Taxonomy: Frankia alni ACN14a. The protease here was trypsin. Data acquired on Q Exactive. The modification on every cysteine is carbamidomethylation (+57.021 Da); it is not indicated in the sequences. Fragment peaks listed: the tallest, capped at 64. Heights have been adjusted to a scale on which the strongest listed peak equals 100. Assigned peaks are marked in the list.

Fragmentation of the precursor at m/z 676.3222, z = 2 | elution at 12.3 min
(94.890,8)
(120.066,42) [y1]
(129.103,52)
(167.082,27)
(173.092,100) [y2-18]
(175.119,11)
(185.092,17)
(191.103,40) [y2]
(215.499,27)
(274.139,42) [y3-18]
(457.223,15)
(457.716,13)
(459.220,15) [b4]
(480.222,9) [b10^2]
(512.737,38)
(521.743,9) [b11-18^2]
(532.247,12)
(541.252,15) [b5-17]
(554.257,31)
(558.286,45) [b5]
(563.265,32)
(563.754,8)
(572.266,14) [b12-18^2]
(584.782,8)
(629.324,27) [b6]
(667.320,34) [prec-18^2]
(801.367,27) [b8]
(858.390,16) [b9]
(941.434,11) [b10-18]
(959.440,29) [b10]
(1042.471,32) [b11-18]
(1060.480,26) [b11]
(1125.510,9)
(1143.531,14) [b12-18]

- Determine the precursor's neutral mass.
  1350.630 Da, which is the difference m/z − 1.00728 multiplied by 2.

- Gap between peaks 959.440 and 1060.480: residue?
  That is a gap of 101.040, so it matches threonine (T) (residue mass 101.048).

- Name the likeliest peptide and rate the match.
  1. KTNDVAGDGTTTAT (confidence 99%)

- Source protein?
  Chaperonin GroEL 1 (groEL1, Q0RRL9), residues 79 to 92 (not unique: other genes encoding it, 3).

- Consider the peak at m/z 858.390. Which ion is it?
  m/z 858.390: b9, the first 9 residues (KTNDVAGDG), charge 1+.

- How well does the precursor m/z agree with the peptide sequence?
  Theoretical m/z = 676.3204, thus error = +2.6 ppm.

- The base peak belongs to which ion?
  The peak at m/z 173.092 is assigned to y2-18, which represents the last 2 residues (AT), charge 1+ after loss of water.